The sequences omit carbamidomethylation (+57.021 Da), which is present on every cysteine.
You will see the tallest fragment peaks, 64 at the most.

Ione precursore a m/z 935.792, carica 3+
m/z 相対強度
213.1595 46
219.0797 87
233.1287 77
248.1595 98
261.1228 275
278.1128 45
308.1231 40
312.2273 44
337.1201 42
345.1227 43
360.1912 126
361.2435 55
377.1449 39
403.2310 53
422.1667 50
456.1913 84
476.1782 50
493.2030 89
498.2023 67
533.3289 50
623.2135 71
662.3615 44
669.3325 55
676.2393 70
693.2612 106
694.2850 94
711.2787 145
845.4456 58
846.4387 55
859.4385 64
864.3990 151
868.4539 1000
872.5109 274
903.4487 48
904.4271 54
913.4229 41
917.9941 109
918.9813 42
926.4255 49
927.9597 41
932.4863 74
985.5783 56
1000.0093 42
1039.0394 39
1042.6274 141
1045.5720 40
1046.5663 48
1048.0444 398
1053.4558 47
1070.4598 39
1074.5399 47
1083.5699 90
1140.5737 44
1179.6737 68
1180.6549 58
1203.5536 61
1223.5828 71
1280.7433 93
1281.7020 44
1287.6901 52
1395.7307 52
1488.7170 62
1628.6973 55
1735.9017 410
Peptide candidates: {"SMSGYNAPYVPGWDTHGLPIETALTK": "very high, 99%"}
Molecular formula: C127H189N31O39S | Intensity explained: 69% | Protein: Isoleucine--tRNA ligase (ileS, A0ABM5LW45) | Precursor neutral mass: 2804.354 Da | Order taken from the database: S1-M2, S3-Y5, P8-Y9, P11-W13, P19-I20, T22-A23, T25-K26
Labelled peaks: 248.1595 [y2] | 361.2435 [y3] | 533.3289 [y5] | 662.3615 [y6] | 872.5109 [y8] | 985.5783 [y9] | 1042.6274 [y10] | 1179.6737 [y11] | 1280.7433 [y12] | 1395.7307 [y13] | 1735.9017 [y16] | 868.4539 [y16(2+)] | 917.9941 [y17(2+)] | 1048.0444 [y19(2+)] | 1083.5699 [y20(2+)] | 1140.5737 [y21(2+)] | 219.0797 [b2] | 711.2787 [b7] | 1070.4598 [b10] | 859.4385 [y16-H2O(2+)] | 1039.0394 [y19-H2O(2+)] | 1074.5399 [y20-H2O(2+)] | 345.1227 [b4-H2O] | 623.2135 [b6-NH3] | 693.2612 [b7-H2O] | 278.1128 [a3] | 233.1287 [int(PY-CO)] | 261.1228 [int(PY)] | 308.1231 [int(SGY)] | 360.1912 [int(PYV)] | 422.1667 [int(SGYN)]
Probably mixed in: VLVVATGALLSPTMIQQK/2 at m/z 935.05, with 213.1595 [b2] | 312.2273 [b3] | 403.2310 [y3] | 932.4863 [y8] | 1045.5720 [y9]

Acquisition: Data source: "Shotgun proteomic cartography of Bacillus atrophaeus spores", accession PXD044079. Derived from Bacillus atrophaeus ATCC 9372. Experimental condition: strain: ATCC 9372; material: spores; extract: SDS-PAGE single band, trypsin digest. The digesting enzyme was trypsin. The instrument in this experiment was Q Exactive HF.